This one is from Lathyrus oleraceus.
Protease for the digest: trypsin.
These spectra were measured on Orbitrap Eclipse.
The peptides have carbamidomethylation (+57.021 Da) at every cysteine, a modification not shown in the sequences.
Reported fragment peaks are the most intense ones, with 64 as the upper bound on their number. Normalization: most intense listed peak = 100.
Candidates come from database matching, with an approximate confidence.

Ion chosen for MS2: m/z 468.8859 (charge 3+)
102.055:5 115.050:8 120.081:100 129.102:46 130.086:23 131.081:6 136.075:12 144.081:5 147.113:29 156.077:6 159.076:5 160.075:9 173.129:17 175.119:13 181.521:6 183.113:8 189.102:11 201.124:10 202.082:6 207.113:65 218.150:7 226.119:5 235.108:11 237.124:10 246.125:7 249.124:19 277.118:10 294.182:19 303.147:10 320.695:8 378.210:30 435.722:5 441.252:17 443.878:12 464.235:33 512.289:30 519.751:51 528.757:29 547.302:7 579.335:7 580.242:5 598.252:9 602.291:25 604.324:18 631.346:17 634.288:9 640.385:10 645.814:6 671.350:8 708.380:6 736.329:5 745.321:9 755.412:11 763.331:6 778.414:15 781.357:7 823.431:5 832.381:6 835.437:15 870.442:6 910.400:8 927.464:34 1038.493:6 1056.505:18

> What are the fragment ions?
120.081 (immonium F) | 207.113 (internal-SF-CO) | 519.751 (y9-H2O(2+)) | 129.102 (y1-H2O) | 927.464 (y8) | 464.235 (y8(2+)) | 512.289 (y4) | 378.210 (y6(2+)) | 147.113 (y1) | 528.757 (y9(2+)) | 602.291 (y10(2+)) | 130.086 (y1-NH3) | 249.124 (internal-FE-CO) | 294.182 (y2) | 1056.505 (y9) | 441.252 (y3) | 755.412 (y6) | 235.108 (internal-SF) | 640.385 (y5) | 277.118 (internal-FE) | 115.050 (b2) | 320.695 (y5(2+)) | 645.814 (y11(2+)) | 1038.493 (y9-H2O) | 870.442 (y7) | 202.082 (b3) | 435.722 (y7(2+)) | 102.055 (immonium E)

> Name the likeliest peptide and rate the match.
{"GGSFEGDDKAFFK": 0.99}

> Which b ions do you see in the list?
b2 and b3.

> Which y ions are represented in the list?
y1, y2, y3, y4, y5, y6, y7, y8, y9, y10 and y11.

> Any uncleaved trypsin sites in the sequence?
1: after K9.

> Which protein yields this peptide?
peptidylprolyl isomerase (KIW84_036278, A0A9D4Y465, Pisum sativum), residues 138 to 150.